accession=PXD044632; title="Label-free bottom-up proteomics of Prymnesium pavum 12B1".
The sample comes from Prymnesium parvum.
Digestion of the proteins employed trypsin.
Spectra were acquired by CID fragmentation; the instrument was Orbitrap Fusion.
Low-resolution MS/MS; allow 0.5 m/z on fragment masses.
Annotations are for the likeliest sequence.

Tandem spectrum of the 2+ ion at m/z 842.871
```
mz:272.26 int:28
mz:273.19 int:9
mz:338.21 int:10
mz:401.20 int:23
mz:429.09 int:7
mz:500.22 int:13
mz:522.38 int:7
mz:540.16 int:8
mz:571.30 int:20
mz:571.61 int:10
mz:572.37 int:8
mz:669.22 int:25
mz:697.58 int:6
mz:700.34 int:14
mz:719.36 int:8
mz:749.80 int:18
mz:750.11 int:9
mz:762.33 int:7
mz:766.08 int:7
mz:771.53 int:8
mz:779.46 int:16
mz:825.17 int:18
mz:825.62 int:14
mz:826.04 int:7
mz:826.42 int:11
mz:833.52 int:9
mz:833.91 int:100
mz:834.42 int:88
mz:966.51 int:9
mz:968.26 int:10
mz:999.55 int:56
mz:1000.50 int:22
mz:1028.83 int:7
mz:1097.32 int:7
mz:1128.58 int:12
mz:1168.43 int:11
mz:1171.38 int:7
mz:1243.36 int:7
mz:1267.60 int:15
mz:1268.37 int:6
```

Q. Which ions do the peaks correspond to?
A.
| m/z | ion |
|---|---|
| 833.91 | precursor-H2O^2+ |
| 999.55 | y9 |
| 272.26 | y2 |
| 669.22 | b6-NH3 |
| 401.20 | y3 |
| 1000.50 | y9 M+1 |
| 571.30 | y5 |
| 1267.60 | b12-NH3 |
| 700.34 | y6 |
| 500.22 | y4 or y9^2+ |
| 1128.58 | y10 |
| 1168.43 | b11-NH3 |
| 338.21 | b3-NH3 |
| 771.53 | y7 |
| 540.16 | b5-NH3 |
| 1097.32 | b10-NH3 |

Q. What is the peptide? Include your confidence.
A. QPESDEPMAEAVEPR
Confidence: high
Lower-ranked matches: none

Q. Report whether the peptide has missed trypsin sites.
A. No missed cleavages.

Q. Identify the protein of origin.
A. Uncharacterized protein (AB1Y20_020855, A0AB34JUR4), residues 16 to 30.

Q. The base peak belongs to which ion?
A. The peak at m/z 833.91 is precursor-H2O^2+: the whole peptide after loss of water.